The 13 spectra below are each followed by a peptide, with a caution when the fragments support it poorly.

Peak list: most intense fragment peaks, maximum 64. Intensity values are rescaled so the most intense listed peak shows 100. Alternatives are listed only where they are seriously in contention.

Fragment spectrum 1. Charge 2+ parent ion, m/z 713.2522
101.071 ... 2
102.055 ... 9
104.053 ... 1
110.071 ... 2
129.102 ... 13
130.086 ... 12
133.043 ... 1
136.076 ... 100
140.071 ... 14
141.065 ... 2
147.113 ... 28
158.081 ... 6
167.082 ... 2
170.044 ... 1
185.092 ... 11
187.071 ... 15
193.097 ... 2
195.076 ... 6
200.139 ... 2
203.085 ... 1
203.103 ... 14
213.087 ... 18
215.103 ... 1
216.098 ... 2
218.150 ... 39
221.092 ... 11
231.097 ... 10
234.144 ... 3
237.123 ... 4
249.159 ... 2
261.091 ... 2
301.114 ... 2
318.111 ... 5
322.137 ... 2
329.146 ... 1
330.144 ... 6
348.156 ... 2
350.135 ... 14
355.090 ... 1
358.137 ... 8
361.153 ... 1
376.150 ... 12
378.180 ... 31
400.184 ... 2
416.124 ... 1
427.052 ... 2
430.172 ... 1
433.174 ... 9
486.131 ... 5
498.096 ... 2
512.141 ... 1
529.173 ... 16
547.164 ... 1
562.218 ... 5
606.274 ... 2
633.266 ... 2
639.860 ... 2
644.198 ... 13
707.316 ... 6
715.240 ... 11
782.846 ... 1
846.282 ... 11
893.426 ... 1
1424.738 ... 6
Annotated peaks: 102.06 is a1, 104.05 is imm M, 129.10 is y1-H2O, 130.09 is y1-NH3, 133.04 is imm C(cam), 136.08 is imm Y, 147.11 is y1, 187.07 is GE internal, 193.10 is YG-CO internal, 200.14 is y2-H2O, 203.09 is MA internal, 203.10 is a2, 213.09 is b2-H2O, 218.15 is y2, 221.09 is YG internal, 231.10 is b2, 261.09 is EM internal, 318.11 is GEM internal, 322.14 is TYG internal, 350.14 is YGE internal, 361.15 is y3-NH3, 376.15 is b3-H2O, 378.18 is y3, 433.17 is b4-H2O, 498.10 is ADC(triox)C(cam) internal, 529.17 is y4, 562.22 is b5-H2O, 644.20 is y5, 715.24 is y6, 846.28 is y7
Likeliest peptide: ETYGEMADC(triox)C(cam)AK [fairly high, 90%]
Precursor error: +0.3 ppm; Share of listed intensity explained: 79%; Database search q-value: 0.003; Precursor neutral mass: 1424.490 Da

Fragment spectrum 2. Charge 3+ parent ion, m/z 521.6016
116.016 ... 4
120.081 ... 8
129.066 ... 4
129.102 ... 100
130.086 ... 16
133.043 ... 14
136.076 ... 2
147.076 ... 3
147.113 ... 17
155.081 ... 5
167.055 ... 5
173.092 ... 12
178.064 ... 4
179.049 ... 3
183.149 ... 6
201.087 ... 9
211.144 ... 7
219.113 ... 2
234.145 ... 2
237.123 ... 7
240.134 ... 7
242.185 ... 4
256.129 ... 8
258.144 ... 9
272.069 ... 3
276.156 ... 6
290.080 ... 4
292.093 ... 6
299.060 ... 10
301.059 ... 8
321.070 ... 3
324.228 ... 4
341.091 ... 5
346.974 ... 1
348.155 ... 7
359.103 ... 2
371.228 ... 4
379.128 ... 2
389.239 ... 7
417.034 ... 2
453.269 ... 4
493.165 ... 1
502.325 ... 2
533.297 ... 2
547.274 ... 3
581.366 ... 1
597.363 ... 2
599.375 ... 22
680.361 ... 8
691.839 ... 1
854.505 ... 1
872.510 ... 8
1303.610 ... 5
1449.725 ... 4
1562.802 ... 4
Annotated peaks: -
Likeliest peptide: none found
Precursor neutral mass: 1561.783 Da

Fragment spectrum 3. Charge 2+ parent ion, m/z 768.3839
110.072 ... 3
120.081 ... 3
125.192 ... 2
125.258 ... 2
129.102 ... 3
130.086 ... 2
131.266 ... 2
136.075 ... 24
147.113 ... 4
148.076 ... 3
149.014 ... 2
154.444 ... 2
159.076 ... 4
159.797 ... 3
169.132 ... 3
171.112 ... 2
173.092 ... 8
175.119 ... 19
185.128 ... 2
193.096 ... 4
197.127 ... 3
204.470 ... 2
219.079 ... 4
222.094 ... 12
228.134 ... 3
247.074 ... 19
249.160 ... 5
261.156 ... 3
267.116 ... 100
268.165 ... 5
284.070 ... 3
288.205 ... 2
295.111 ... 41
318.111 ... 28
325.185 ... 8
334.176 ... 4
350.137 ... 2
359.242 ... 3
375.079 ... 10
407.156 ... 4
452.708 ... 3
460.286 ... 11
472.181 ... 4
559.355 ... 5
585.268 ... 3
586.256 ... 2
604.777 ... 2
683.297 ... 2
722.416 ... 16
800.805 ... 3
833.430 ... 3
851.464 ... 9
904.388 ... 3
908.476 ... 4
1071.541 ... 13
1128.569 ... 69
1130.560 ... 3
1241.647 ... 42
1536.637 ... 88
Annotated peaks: 136.08 is imm Y, 171.11 is LG internal, 173.09 is TA internal, 175.12 is y1, 185.13 is AI internal, 267.12 is a2, 288.21 is y2, 295.11 is b2, 334.18 is YLG internal, 359.24 is y3, 407.16 is GYE(cam) internal, 460.29 is y4, 559.36 is y5, 722.42 is y6, 908.48 is y7, 1071.54 is y8, 1128.57 is y9, 1241.65 is y10
Likeliest peptide: MYLGYE(cam)YVTAIR [medium, 75%]
Precursor neutral mass: 1534.753 Da

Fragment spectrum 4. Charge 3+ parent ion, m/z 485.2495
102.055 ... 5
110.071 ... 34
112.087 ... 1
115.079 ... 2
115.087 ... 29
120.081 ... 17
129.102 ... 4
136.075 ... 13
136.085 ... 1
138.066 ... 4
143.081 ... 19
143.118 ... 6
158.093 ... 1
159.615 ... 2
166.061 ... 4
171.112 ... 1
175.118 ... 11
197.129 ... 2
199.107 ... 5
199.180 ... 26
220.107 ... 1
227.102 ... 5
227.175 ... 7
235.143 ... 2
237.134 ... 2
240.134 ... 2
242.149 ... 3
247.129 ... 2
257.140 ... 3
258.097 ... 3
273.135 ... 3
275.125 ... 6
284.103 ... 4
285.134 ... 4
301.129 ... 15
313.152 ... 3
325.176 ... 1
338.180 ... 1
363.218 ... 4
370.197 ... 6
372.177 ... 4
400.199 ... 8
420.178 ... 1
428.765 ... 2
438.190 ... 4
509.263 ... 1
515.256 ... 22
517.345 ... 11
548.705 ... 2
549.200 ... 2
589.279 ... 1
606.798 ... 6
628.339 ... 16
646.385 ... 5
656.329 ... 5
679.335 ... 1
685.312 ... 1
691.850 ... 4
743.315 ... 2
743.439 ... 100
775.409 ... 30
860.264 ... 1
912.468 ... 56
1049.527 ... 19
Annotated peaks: 110.07 is imm H, 112.09 is imm R-NH3, 115.09 is a2, 120.08 is imm F, 136.08 is imm Y, 143.08 is b2, 143.12 is AV-CO internal, 158.09 is y1-NH3, 171.11 is AV internal, 175.12 is y1, 242.15 is b3, 247.13 is HH-CO internal, 257.14 is HF-CO internal, 273.14 is YH-CO internal, 275.13 is HH internal, 285.13 is HF internal, 301.13 is YH internal, 400.20 is VYH internal, 438.19 is YHH internal, 515.26 is y5, 606.80 is y10++, 628.34 is y6, 656.33 is y11++, 679.34 is b6, 691.85 is y12++, 775.41 is y7, 912.47 is y8, 1049.53 is y9
Likeliest peptide: AAVYHHFISD(-h2o)GVR [medium, 70%]; else AAVYHHFIS(-h2o)DGVR [very low, 20%]
The site of the modification is ambiguous.
Precursor neutral mass: 1452.727 Da

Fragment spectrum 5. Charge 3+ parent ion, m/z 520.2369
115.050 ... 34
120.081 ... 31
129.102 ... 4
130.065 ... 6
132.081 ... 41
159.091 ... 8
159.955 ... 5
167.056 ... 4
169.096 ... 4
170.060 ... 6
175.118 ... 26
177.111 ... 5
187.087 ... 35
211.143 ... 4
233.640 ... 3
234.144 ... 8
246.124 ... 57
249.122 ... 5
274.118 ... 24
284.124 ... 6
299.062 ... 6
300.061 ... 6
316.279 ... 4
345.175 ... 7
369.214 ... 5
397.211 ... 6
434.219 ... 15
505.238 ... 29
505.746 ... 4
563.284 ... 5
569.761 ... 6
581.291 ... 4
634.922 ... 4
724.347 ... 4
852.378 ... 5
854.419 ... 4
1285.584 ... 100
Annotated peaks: 120.08 is imm F, 159.09 is imm W, 175.12 is y1, 211.14 is PL internal, 246.12 is a2, 274.12 is b2, 434.22 is y3, 505.24 is y8++, 569.76 is y9++, 1285.58 is y10
Likeliest peptide: SWFEPLVEDMQR and a sodium ion in place of a proton (+21.982 Da), position not fixed by the fragments [low, 40%]
Precursor neutral mass: 1557.689 Da

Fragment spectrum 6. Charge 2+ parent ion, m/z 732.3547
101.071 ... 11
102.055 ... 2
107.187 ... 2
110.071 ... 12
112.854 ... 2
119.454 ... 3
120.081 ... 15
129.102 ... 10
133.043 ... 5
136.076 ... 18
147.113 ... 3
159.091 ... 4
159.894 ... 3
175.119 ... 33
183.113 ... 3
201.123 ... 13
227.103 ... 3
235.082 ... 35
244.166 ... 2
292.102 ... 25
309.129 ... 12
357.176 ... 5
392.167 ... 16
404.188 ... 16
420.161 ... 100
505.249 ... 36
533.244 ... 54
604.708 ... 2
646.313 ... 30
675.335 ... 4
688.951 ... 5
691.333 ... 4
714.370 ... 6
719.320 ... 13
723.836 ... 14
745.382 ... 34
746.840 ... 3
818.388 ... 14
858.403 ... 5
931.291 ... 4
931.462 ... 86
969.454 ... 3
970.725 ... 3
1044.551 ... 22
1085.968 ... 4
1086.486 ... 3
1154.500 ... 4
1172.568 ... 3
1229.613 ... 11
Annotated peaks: 101.07 is imm Q, 102.06 is imm E, 110.07 is imm H, 159.09 is imm W, 175.12 is y1, 235.08 is b2, 292.10 is b3, 357.18 is LEN internal, 392.17 is a4, 404.19 is y3, 420.16 is b4, 505.25 is a5, 533.24 is b5, 646.31 is y5, 691.33 is a6, 719.32 is b6, 723.84 is precursor-NH3++, 745.38 is y6, 818.39 is b7, 931.46 is b8, 1044.55 is y8, 1229.61 is y10
Likeliest peptide: HN(-nh3)GQIWVLENDR [medium, 70%]
Precursor neutral mass: 1462.695 Da

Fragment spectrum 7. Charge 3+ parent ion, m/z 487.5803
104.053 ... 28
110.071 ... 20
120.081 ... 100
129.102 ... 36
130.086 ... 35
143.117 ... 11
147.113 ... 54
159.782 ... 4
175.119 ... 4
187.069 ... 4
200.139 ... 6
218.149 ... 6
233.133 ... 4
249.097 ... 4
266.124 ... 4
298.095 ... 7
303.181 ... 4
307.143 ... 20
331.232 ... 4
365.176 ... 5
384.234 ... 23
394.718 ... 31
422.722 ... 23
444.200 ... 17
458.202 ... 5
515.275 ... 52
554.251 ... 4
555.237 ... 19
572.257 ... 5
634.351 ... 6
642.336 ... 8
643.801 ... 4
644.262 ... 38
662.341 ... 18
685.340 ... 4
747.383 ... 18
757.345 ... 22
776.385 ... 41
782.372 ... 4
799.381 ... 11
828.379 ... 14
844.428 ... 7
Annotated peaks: 104.05 is imm M, 110.07 is imm H, 120.08 is imm F, 129.10 is y1-H2O, 130.09 is y1-NH3, 147.11 is y1, 266.12 is QH internal, 298.10 is HC(cam) internal, 307.14 is y2, 384.23 is b3, 444.20 is y3, 515.28 is b4, 554.25 is y4-H2O, 555.24 is y4-NH3, 572.26 is y4, 634.35 is a5, 662.34 is b5, 685.34 is y5, 776.39 is b6, 799.38 is y6
Likeliest peptide: (cam)-RLGMFNIQHC(cam)K [medium, 70%]
Precursor neutral mass: 1459.719 Da

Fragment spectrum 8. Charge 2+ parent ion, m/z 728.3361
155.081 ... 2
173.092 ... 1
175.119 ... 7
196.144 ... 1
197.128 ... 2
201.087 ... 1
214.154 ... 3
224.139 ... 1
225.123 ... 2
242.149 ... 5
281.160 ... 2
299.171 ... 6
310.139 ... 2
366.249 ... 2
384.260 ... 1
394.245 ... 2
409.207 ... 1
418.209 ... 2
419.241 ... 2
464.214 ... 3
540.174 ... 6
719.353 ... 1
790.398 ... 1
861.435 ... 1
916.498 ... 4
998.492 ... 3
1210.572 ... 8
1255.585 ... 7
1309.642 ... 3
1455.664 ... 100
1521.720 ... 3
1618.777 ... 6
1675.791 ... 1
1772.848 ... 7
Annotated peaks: 173.09 is a2, 175.12 is y1, 201.09 is b2, 540.17 is b5, 916.50 is y8, 1255.59 is y11, 1455.66 is precursor
Likeliest peptide: AEMADQAAAWLTR, carrying a sodium ion in place of a proton (+21.982 Da) at an undetermined site [low, 40%]
Precursor neutral mass: 1454.658 Da

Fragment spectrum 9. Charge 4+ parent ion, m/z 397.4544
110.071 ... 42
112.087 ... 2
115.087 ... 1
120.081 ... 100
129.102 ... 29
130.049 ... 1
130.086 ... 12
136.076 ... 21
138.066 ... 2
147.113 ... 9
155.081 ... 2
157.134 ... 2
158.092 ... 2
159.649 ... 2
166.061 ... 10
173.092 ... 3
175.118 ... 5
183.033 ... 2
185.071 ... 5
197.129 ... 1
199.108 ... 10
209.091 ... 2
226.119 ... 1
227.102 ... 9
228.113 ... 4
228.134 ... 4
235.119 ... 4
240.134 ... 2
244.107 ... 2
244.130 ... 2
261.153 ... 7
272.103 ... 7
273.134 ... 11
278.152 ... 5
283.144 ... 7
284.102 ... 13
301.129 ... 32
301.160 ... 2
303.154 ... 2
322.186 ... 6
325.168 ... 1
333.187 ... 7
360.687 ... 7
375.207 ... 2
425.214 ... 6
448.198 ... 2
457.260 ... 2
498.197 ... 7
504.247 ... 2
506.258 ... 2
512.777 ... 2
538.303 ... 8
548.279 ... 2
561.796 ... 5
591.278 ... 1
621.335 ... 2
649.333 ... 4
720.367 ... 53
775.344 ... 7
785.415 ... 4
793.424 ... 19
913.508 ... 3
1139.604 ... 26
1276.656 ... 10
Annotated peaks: 110.07 is imm H, 120.08 is imm F, 129.10 is y1-H2O, 130.09 is y1-NH3, 136.08 is imm Y, 147.11 is y1, 199.11 is PE-CO internal, 209.09 is PE-H2O internal, 227.10 is PE internal, 228.13 is LN internal, 235.12 is HP internal, 244.13 is y2-NH3, 261.15 is y2, 273.13 is b4++, 283.14 is a2, 301.13 is YH internal, 360.69 is y12++++, 448.20 is b3, 457.26 is y8++, 512.78 is y9-H2O++, 561.80 is y10-NH3++, 720.37 is y12++, 785.42 is y7, 913.51 is y8, 1139.60 is y10, 1276.66 is y11
Likeliest peptide: FYHPEKED(-h2o)GKLNK [medium, 65%]; else FYHPEKE(-h2o)DGKLNK [very low, 20%]
The site of the modification is ambiguous.
Precursor neutral mass: 1585.788 Da

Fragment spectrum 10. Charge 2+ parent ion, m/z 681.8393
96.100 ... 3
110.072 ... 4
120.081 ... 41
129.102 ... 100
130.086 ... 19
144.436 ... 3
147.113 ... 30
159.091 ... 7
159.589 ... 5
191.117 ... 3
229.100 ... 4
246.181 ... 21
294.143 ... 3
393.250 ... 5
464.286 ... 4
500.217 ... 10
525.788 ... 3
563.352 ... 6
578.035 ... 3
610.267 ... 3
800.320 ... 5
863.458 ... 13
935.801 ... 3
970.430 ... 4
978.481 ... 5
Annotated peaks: 120.08 is imm F, 129.10 is y1-H2O, 130.09 is y1-NH3, 147.11 is y1, 229.10 is a2, 246.18 is y2, 393.25 is y3, 464.29 is y4, 500.22 is b4, 563.35 is y5, 610.27 is b6-H2O, 800.32 is b8, 863.46 is y9, 970.43 is b10, 978.48 is y10
Likeliest peptide: C(pyrocam)LKDGAGDVAFVK [medium, 70%]
Precursor neutral mass: 1361.664 Da

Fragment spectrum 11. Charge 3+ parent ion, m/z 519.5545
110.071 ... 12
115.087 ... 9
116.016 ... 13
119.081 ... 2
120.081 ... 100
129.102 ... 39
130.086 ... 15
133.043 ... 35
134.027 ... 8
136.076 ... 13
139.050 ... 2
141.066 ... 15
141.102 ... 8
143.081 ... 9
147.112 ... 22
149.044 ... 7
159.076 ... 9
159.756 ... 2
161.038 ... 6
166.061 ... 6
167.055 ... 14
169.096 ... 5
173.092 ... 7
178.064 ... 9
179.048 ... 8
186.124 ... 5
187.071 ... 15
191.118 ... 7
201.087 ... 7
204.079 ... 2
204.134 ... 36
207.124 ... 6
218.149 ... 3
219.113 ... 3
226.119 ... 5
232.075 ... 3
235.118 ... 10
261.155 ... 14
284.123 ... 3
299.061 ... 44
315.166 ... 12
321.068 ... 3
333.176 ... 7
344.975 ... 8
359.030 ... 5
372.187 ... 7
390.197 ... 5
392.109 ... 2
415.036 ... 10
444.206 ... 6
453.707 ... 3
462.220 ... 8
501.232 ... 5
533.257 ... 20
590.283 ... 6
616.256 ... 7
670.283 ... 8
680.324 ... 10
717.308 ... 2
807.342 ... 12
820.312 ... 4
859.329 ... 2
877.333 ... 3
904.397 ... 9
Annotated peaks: 120.08 is imm F, 129.10 is y1-H2O, 130.09 is y1-NH3, 133.04 is imm C(cam), 147.11 is y1, 159.08 is a2, 186.12 is y2-H2O, 187.07 is b2, 204.13 is y2, 315.17 is y3-H2O, 333.18 is y3, 444.21 is y4-H2O, 462.22 is y4, 533.26 is y5, 616.26 is b5, 680.32 is y6, 717.31 is b6, 859.33 is b7-H2O, 877.33 is b7
Likeliest peptide: ADDK(cam)ETC(cam)FAEEGK [very low, 25%]; else ADDKE(cam)TC(cam)FAEEGK [very low, 20%]; else ADD(cam)KETC(cam)FAEEGK [very low, 20%]; else (cam)-ADDKETC(cam)FAEEGK [very low, 10%]
The site of the modification is ambiguous.
Precursor neutral mass: 1555.642 Da

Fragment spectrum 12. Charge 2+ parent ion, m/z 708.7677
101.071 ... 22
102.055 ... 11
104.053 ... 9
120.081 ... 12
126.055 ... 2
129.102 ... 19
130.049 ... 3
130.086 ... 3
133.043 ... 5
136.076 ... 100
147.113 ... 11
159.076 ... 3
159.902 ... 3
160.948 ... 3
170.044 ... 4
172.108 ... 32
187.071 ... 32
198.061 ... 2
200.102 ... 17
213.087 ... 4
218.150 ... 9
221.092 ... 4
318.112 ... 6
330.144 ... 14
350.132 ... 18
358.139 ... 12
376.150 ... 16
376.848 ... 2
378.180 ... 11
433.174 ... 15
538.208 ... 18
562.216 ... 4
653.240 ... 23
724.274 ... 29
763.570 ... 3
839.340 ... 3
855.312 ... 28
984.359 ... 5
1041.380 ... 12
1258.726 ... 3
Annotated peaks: 102.06 is a1, 104.05 is imm M, 129.10 is y1-H2O, 130.09 is y1-NH3, 133.04 is imm C(cam), 136.08 is imm Y, 147.11 is y1, 159.08 is GE-CO internal, 187.07 is GE internal, 213.09 is b2, 218.15 is y2, 221.09 is YG internal, 318.11 is GEM internal, 350.13 is YGE internal, 358.14 is b3-H2O, 376.15 is b3, 378.18 is y3, 433.17 is b4, 538.21 is y4, 562.22 is b5, 653.24 is y5, 724.27 is y6, 855.31 is y7, 984.36 is y8, 1041.38 is y9
Likeliest peptide: ET(-h2o)YGEMADC(cam)C(cam)AK [low, 55%]; else E(-h2o)TYGEMADC(cam)C(cam)AK [very low, 35%]
The site of the modification is ambiguous.
Precursor neutral mass: 1415.521 Da

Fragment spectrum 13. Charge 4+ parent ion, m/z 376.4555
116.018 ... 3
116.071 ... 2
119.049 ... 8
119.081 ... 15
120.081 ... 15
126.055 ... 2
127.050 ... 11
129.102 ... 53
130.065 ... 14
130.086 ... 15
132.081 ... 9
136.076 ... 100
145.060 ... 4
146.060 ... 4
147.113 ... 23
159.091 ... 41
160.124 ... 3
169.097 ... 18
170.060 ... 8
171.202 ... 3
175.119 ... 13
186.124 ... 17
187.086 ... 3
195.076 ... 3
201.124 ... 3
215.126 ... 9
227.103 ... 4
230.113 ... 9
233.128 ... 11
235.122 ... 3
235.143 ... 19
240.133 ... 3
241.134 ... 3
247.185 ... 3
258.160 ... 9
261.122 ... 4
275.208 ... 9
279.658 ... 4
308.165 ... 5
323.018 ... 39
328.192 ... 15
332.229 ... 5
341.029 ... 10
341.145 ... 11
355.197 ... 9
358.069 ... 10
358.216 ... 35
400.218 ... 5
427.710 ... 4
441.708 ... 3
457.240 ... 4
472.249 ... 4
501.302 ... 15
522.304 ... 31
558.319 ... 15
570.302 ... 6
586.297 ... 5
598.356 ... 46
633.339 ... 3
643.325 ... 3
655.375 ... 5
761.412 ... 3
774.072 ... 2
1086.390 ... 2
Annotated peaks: 129.10 is y1-H2O, 130.09 is y1-NH3, 136.08 is imm Y, 147.11 is y1, 159.09 is imm W, 275.21 is y2, 341.15 is b3-NH3, 355.20 is PEK internal, 457.24 is b4, 501.30 is y4, 598.36 is y5, 643.33 is b5, 761.41 is y6
Likeliest peptide: (cam)-GDKVWVYPPEKK [very low, 35%]; else GDKVWVYPPEK(cam)K [very low, 10%]; else GDKVWVYPPE(cam)KK [very low, 10%]; else GDK(cam)VWVYPPEKK [very low, 10%]
The site of the modification is ambiguous.
Precursor neutral mass: 1501.793 Da

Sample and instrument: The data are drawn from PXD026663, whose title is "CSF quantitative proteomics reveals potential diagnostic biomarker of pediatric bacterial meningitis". The sample was prepared from Homo sapiens. Protein digestion was performed with trypsin. The measurements were made on Q Exactive. Fragment peaks have been charge-reduced to 1+ wherever their charge could be determined.